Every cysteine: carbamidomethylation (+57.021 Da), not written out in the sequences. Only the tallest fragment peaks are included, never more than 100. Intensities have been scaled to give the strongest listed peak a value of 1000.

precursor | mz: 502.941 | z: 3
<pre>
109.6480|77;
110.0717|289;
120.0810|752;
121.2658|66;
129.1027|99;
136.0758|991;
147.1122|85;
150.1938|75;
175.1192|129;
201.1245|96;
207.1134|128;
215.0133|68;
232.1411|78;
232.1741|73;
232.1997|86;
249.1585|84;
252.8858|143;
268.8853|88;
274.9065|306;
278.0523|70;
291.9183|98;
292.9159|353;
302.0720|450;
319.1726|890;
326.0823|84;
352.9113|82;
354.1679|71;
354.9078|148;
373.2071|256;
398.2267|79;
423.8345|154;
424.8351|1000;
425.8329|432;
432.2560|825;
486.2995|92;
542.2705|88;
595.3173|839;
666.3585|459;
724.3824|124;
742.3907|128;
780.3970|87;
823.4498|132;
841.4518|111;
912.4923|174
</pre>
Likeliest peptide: FSLHGLSVAYLSGR [secure]
Mods: none
Molecular formula: C69H107N19O19
Matched intensity: 57%
Bonds covered: 8 of 13
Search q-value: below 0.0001
Measured neutral mass: 1505.801 Da
Interpreted peaks: 175.1192 is y1, 232.1411 is y2, 319.1726 is y3, 432.2560 is y4, 595.3173 is y5, 666.3585 is y6, 542.2705 is b5, 742.3907 is b7, 841.4518 is b8, 912.4923 is b9, 724.3824 is b7-H2O, 823.4498 is b8-H2O, 207.1134 is a2, 201.1245 is int SL, 110.0717 is imm. H, 120.0810 is imm. F, 136.0758 is imm. Y

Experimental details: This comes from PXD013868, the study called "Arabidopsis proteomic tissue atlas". Sample organism: Arabidopsis thaliana. Sample conditions: strain: Columbia-0; genotype: wild type. Protease: trypsin. Acquisition details: instrument Q Exactive HF, fragmentation HCD.